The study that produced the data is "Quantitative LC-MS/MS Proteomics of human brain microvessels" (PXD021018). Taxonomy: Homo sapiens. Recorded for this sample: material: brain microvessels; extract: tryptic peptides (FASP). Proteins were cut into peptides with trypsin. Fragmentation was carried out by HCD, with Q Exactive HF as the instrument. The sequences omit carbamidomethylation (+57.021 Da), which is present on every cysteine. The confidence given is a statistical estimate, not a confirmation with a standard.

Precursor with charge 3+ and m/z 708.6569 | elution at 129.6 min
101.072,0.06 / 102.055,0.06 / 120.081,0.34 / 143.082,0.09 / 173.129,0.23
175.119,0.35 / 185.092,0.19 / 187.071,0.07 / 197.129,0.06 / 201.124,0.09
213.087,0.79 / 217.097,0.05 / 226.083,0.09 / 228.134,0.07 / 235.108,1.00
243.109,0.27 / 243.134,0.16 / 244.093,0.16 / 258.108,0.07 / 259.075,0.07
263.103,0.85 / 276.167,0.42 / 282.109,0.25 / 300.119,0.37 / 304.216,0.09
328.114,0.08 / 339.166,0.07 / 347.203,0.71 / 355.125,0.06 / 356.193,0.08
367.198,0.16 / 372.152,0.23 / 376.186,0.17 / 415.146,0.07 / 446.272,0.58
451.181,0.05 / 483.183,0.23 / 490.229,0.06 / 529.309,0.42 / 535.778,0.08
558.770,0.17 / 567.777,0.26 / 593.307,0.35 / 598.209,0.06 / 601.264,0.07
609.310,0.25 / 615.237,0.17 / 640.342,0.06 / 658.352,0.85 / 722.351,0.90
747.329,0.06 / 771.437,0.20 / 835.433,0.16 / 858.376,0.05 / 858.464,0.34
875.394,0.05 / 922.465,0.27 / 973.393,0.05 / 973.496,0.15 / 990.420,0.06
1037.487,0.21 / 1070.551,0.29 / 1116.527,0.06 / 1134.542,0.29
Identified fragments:
y1 175.119
y2 276.167
y3 347.203
y4 446.272
y5 593.307
y6 722.351
y7 835.433
y8 922.465
y9 1037.487
y10 1134.542
y10²⁺ 567.777
b2 263.103
b3 376.186
b4 490.229
b6 747.329
b8 875.394
b9 990.420
y5-CH4SO 529.309
y6-CH4SO 658.352
y7-CH4SO 771.437
y8-CH4SO 858.464
y9-CH4SO 973.496
y10-CH4SO 1070.551
y10-H2O 1116.527
y10-CH4SO²⁺ 535.778
y10-H2O²⁺ 558.770
b5-NH3 601.264
b9-NH3 973.393
a2 235.108
internal SI-CO 173.129
internal DP-CO 185.092
internal EG 187.071
internal SI 201.124
internal DP 213.087
internal LN 228.134
internal NQ 243.109
internal IE 243.134
internal GAD 244.093
internal QE 258.108
internal PDS-H2O 282.109
internal PDS 300.119
internal DPD 328.114
internal LNQ 356.193
internal NQE 372.152
internal DPDS 415.146
Imm-Q 101.072
Imm-E 102.055
Imm-F 120.081
Call: DFLNQEGADPDSIEM(+15.99)VATR - 99%
Mods: oxidation on M15
Molecular formula: C88H138N24O35S
Theoretical neutral mass: 2122.9477 Da
Bonds covered: 15 of 18
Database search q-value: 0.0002
Source protein: Laminin subunit beta-2 (LAMB2, P55268)
Position in protein: 1521-1539
Taxon: Homo sapiens
Neutral mass: 2122.949 Da
Stretches of unproven order: D1-F2, Q5-E6, G7-A8